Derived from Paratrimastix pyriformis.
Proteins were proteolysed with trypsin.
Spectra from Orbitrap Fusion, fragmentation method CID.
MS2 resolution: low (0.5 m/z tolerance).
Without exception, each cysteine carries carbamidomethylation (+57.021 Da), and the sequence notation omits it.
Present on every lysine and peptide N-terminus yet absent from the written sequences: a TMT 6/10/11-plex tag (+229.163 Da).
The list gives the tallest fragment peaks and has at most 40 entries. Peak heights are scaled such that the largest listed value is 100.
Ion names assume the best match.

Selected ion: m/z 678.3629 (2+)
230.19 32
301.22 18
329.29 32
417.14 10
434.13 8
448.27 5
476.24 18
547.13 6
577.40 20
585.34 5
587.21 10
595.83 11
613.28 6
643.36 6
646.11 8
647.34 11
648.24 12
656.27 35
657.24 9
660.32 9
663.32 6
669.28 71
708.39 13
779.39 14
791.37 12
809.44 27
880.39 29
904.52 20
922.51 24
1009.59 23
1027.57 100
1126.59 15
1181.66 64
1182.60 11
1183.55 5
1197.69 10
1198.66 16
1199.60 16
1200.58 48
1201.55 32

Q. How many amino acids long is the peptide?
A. Number of residues: 10.

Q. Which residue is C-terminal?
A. Arginine, symbol R.

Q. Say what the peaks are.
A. y(4) = 434.13 | y(6) = 648.24 | y(7) = 779.39 | y(8) = 880.39 | y(9) = 1027.57 | b(1) = 329.29 | b(2) = 476.24 | b(3) = 577.40 | b(4) = 708.39 | b(5) = 809.44 | b(6) = 922.51 | b(7) = 1009.59 | b(9) = 1181.66 | y(4)-17 = 417.14 | b(5)-18 = 791.37 | b(6)-18 = 904.52 | a(1) = 301.22 | a(2) = 448.27 | parent-18^2 = 669.28 | b(9) iso1 = 1182.60

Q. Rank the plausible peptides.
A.
  VFTMTISGDR | near certain, 99%

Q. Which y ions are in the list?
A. y4, y6, y7, y8 and y9.

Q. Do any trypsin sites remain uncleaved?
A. Zero missed sites.